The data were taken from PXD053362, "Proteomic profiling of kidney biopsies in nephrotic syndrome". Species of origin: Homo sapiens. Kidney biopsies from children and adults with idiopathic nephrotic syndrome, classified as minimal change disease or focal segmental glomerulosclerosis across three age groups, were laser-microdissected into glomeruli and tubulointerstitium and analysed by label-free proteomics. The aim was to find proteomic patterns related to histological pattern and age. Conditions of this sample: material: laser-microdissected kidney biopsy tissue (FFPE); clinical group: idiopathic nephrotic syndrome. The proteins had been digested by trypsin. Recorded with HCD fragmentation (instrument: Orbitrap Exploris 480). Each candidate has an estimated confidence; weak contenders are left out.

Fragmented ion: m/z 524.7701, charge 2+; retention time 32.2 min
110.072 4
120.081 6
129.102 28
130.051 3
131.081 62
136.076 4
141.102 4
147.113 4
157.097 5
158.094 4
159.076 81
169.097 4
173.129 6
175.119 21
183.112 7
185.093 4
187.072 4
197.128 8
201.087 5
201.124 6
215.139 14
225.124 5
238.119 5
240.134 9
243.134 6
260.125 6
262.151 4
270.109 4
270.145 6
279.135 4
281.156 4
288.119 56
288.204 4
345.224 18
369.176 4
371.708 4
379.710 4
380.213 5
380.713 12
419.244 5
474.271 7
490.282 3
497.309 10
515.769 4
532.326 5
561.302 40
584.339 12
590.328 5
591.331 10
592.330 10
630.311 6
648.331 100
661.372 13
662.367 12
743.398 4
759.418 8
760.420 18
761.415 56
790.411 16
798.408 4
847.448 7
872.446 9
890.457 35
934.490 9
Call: TGEISP[Oxidation]GMIK
Probability correct: 0.75
Alternative assignments: TGEISPGM[Oxidation]IK (prob. 0.25)
These differ only in where the modification sits.
Taxon: Homo sapiens
Neutral mass: 1047.526 Da
Peak identities under the best match:
110.072 4 unassigned
120.081 6 unassigned
129.102 28 y1-H2O
130.051 3 unassigned
131.081 62 a2
136.076 4 unassigned
141.102 4 unassigned
147.113 4 y1
157.097 5 unassigned
158.094 4 unassigned
159.076 81 b2
169.097 4 unassigned
173.129 6 int. IS-CO
175.119 21 unassigned
183.112 7 int. IS-H2O
185.093 4 unassigned
187.072 4 int. GE
197.128 8 unassigned
201.087 5 int. SP[Oxidation]
201.124 6 int. IS
215.139 14 int. EI-CO
225.124 5 int. EI-H2O
238.119 5 unassigned
240.134 9 unassigned
243.134 6 int. EI
260.125 6 a3
262.151 4 unassigned
270.109 4 b3-H2O
270.145 6 unassigned
279.135 4 unassigned
281.156 4 y5++
288.119 56 b3
288.204 4 unassigned
345.224 18 unassigned
369.176 4 unassigned
371.708 4 unassigned
379.710 4 unassigned
380.213 5 unassigned
380.713 12 unassigned
419.244 5 unassigned
474.271 7 unassigned
490.282 3 unassigned
497.309 10 unassigned
515.769 4 precursor-H2O++
532.326 5 unassigned
561.302 40 y5
584.339 12 unassigned
590.328 5 unassigned
591.331 10 unassigned
592.330 10 unassigned
630.311 6 unassigned
648.331 100 y6
661.372 13 unassigned
662.367 12 unassigned
743.398 4 y7-H2O
759.418 8 unassigned
760.420 18 unassigned
761.415 56 y7
790.411 16 unassigned
798.408 4 unassigned
847.448 7 unassigned
872.446 9 y8-H2O
890.457 35 y8
934.490 9 unassigned